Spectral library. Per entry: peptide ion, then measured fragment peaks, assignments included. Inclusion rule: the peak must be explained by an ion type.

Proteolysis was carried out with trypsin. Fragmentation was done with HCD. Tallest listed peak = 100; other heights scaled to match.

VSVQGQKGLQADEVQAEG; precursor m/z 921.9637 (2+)
187.071 45 y2-H2O+
200.103 23 internal QA
201.086 22 internal AE
228.134 51 internal VQ
245.076 17 internal DE
268.165 29 b3-H2O+
299.171 21 internal GLQ
316.113 16 internal ADE
329.145 33 internal QAE
344.146 14 internal DEV
386.166 58 y4-H2O+
387.149 14 y4-NH3+
404.177 36 y4+
414.234 15 b4+
415.182 20 internal ADEV
428.215 13 internal LQAD
606.322 37 b12++
661.840 15 b13-H2O++
670.843 89 b13++
720.377 32 b14++
727.409 20 b7+
784.413 19 b15++
819.924 57 b16++
897.512 49 b9+
1025.569 58 b10+
1096.608 38 b11+
1211.633 58 b12+
1322.668 13 b13-H2O+
1323.655 16 b13-NH3+
1340.676 71 b13+
1411.745 17 a14+
1421.724 15 b14-H2O+
1429.686 27 y14+
1439.743 100 b14+
1567.806 17 b15+
How sure: almost certain, 99%

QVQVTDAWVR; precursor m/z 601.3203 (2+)
173.128 3 internal VT-CO
175.119 15 y1+
183.113 32 internal VT-H2O
200.139 47 a2+
201.123 5 internal VT
210.123 21 b2-H2O+
211.108 13 b2-NH3+
228.134 21 b2+
257.160 3 y2-NH3+
274.187 6 y2+
338.182 14 b3-H2O+
339.166 48 b3-NH3+
356.193 10 b3+
437.250 5 b4-H2O+
438.234 4 b4-NH3+
460.266 9 y3+
478.751 13 y8-H2O++
531.303 42 y4+
592.315 68 prec-H2O++
646.330 28 y5+
653.325 4 b6-H2O+
747.377 100 y6+
828.436 3 y7-H2O+
846.445 73 y7+
956.494 9 y8-H2O+
957.479 19 y8-NH3+
974.503 94 y8+
1073.574 6 y9+
How sure: almost certain, 99%